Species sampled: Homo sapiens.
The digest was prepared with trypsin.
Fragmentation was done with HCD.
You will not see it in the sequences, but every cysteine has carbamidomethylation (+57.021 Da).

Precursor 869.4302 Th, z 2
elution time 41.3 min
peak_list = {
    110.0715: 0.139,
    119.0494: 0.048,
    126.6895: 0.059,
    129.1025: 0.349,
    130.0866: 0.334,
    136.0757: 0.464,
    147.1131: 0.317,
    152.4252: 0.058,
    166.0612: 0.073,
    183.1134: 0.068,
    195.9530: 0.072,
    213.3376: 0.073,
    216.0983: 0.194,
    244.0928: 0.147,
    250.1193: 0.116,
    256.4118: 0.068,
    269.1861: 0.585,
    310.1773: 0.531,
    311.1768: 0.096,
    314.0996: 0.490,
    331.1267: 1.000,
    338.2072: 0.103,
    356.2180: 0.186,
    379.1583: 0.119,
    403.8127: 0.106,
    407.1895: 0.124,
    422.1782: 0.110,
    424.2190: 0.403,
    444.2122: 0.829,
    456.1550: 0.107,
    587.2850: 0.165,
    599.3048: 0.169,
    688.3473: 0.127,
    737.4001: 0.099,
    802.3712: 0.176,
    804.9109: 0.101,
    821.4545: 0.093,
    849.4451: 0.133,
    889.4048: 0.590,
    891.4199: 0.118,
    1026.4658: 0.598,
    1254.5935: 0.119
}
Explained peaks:
m/z 147.1131: y1
m/z 310.1773: y2
m/z 424.2190: y3
m/z 587.2850: y4
m/z 802.3712: y6
m/z 889.4048: y7
m/z 1026.4658: y8
m/z 269.1861: b2
m/z 356.2180: b3
m/z 599.3048: b5
m/z 849.4451: b7
m/z 129.1025: y1-18
m/z 130.0866: y1-17
m/z 407.1895: y3-17
m/z 338.2072: b3-18
m/z 821.4545: a7
m/z 216.0983: int. SQ
m/z 244.0928: int. QD
m/z 331.1267: int. SQD
m/z 444.2122: int. ISQD
m/z 110.0715: immonium H
m/z 136.0757: immonium Y
Peptide matches:
  [Acetyl]-LISQDIHSNTYNYK (confidence 0.99)
Mods: acetylation on the N-terminus | Calculated mass: 1736.8370 Da | Bonds covered: 10 of 13 | Protein match: 60S ribosomal export protein NMD3 (NMD3, Q96D46) | Taxon: Homo sapiens | Neutral mass: 1736.846 Da